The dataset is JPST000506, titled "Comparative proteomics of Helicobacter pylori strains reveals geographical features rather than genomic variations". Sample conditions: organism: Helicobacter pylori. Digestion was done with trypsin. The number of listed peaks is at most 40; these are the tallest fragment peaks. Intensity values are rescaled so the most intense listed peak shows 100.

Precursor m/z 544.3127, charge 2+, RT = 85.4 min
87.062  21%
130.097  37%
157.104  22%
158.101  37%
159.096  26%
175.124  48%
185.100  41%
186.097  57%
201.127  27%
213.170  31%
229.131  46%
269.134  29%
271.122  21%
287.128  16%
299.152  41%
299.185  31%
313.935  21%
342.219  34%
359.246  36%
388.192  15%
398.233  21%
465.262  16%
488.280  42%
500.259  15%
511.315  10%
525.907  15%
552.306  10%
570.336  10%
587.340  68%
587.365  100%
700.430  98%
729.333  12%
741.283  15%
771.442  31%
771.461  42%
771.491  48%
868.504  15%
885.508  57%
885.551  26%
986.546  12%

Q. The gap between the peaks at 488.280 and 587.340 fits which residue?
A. Observed 99.060, residue mass 99.068, matched to valine (V).

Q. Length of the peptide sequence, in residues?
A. 10 residues.

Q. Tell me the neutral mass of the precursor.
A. A neutral mass of 1086.611 Da follows from (m/z − 1.00728) × 2.

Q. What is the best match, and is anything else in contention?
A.
* TTNAIVEIAR, 99%

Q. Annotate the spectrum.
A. [(229.131, "y2-NH3"), (342.219, "y3-NH3"), (359.246, "y3"), (488.280, "y4"), (587.340, "y5"), (700.430, "y6"), (771.461, "y7"), (868.504, "y8-NH3"), (885.508, "y8"), (986.546, "y9")]

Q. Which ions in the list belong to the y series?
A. y3, y4, y5, y6, y7, y8 and y9.